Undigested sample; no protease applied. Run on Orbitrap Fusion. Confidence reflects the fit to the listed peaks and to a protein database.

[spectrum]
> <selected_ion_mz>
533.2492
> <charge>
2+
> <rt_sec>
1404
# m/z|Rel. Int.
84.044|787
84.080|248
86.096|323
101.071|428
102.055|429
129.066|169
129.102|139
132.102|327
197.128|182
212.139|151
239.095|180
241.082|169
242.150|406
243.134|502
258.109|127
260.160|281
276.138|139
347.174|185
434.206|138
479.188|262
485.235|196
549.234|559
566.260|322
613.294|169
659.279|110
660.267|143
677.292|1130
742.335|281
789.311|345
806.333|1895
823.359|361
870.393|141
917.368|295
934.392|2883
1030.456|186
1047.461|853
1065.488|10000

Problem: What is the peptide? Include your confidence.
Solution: KM[Oxidation]ASDQEQL
Certainty: high
Competing matches: n/a

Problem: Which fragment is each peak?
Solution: y1 at 132.102, y2 at 260.160, b2 at 276.138, b3 at 347.174, b4 at 434.206, b5 at 549.234, b6 at 677.292, b7 at 806.333, b8 at 934.392, y2-H2O at 242.150, y2-NH3 at 243.134, b2-CH4SO at 212.139, b5-CH4SO at 485.235, b6-CH4SO at 613.294, b6-H2O at 659.279, b6-NH3 at 660.267, b7-CH4SO at 742.335, b7-NH3 at 789.311, b8-CH4SO at 870.393, b8-NH3 at 917.368, parent at 1065.488, immonium E-H2O at 84.044, immonium K-NH3 at 84.080, immonium L/I at 86.096, immonium Q at 101.071, immonium E at 102.055

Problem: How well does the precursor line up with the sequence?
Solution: The deviation from the calculated m/z of 533.2477 is +2.8 ppm.

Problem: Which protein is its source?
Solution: Trinucleotide repeat-containing gene 18 protein (TNRC18, O15417), residues 1618 to 1626.